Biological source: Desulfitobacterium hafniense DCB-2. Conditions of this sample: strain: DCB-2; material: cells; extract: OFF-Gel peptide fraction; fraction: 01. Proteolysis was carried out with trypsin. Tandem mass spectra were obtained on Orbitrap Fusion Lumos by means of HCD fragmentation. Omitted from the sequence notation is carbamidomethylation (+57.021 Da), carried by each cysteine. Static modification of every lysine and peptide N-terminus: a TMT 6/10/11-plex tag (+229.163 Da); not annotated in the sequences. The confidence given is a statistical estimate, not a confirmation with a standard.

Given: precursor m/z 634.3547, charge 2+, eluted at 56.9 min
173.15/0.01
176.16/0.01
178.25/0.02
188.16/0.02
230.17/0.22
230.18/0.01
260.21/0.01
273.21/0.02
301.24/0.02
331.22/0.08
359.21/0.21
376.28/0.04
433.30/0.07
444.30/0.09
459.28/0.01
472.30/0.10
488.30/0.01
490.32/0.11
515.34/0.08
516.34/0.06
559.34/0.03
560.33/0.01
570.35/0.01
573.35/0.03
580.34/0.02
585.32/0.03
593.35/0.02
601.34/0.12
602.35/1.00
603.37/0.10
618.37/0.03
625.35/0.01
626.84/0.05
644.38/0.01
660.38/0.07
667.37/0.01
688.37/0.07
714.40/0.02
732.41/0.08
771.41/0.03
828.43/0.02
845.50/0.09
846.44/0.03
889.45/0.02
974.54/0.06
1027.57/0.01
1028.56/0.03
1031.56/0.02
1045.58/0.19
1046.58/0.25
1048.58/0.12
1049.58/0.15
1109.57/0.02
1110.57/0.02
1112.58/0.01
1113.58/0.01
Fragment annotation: 602.35 (p-CH4SO²⁺); 230.17 (tag ion); 359.21 (b_1); 601.34 (b_3); 472.30 (b_2); 603.37 (y_4-CH4SO); 845.50 (y_6-CH4SO); 444.30 (a_2); 732.41 (y_5-CH4SO); 331.22 (a_1); 660.38 (a_4); 433.30 (y_2); 688.37 (b_4); 516.34 (y_3-CH4SO); 376.28 (y_1); 573.35 (a_3); 771.41 (b_5-CH4SO); 828.43 (b_6-CH4SO); 625.35 (p-H2O²⁺); 667.37 (y_4)
Top hit: EIESM(+15.99)GK
Est. probability: 99%
Calculated mass: 1266.6895 Da
Bonds covered: 6 of 6
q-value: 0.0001
Protein: Phosphoglycerate kinase (pgk, B8FXW2)
Protein positions: 176-182
Protein's organism: Desulfitobacterium hafniense